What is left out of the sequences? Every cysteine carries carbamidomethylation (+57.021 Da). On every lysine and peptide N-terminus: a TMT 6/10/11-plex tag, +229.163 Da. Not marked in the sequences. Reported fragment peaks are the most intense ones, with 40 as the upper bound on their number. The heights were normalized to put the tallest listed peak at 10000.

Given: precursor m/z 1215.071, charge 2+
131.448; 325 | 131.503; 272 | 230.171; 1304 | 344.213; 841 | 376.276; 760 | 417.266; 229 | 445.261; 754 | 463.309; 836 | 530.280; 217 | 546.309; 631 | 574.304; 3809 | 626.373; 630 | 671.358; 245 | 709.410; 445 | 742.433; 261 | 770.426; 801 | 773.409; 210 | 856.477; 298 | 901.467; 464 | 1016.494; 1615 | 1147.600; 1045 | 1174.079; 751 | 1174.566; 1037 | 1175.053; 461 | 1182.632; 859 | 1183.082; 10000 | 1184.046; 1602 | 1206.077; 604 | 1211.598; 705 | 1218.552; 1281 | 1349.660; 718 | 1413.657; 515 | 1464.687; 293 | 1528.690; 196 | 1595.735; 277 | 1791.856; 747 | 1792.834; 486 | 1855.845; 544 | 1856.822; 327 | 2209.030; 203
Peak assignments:
- 230.171: intact tag
- 344.213: b1
- 376.276: y1
- 417.266: a2
- 445.261: b2
- 463.309: y2
- 546.309: a3
- 574.304: b3
- 626.373: y3
- 671.358: b4
- 709.410: y4-CH4SO
- 742.433: a5
- 770.426: b5
- 773.409: y4
- 856.477: y5-CH4SO
- 901.467: b6
- 1016.494: b7
- 1147.600: y8-CH4SO
- 1183.082: precursor-CH4SO++
- 1206.077: precursor-H2O++
- 1211.598: y8
- 1218.552: b9
- 1349.660: y10-CH4SO
- 1413.657: y10
- 1464.687: y11-CH4SO
- 1528.690: y11
- 1595.735: y12-CH4SO
- 1791.856: y14-CH4SO
- 1855.845: y14
Match: NTEPVMDSDGSFFM(+15.99)YSK, 0.90
Modified residues: oxidation on M14 | Formula: C101[13C]8H163N21[15N]2O35S2 | Explained intensity: 83% | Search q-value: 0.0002 | Neutral mass: 2428.127 Da | Order not fixed by the main ion series: S8-D9, G10-F13

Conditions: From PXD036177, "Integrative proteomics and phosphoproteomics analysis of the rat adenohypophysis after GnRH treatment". Species sampled: Rattus norvegicus. Sample conditions: material: adenohypophysis; multiplexed conditions: negative control and GnRH (gonadorelin) treated. Proteolysis: trypsin. The measurements used Q Exactive HF as the mass spectrometer and HCD for fragmentation.